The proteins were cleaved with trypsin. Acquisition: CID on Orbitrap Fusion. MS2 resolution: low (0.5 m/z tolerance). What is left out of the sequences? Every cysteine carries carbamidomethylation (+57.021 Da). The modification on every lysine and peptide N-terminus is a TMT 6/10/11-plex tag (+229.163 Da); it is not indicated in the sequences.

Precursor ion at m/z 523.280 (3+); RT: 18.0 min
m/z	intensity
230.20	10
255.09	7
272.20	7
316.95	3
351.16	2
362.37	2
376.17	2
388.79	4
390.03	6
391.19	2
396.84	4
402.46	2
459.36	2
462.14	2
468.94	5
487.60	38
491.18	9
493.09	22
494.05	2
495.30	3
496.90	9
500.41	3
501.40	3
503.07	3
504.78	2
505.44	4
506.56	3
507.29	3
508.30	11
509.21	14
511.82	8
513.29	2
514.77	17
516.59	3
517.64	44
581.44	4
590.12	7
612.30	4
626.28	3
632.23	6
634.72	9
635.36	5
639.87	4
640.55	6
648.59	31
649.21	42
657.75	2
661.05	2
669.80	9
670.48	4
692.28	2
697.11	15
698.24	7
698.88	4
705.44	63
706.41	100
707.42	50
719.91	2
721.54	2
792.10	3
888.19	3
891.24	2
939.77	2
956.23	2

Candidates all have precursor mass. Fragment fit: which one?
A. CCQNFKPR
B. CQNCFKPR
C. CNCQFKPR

CQNCFKPR, candidate B.

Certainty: 99%
Matched peaks:
272.20,y2+
388.79,y4++
390.03,b1+
391.19,b1+ isotope
468.94,y5++
517.64,p-H2O+++
632.23,b3+
649.21,b6++
697.11,b7++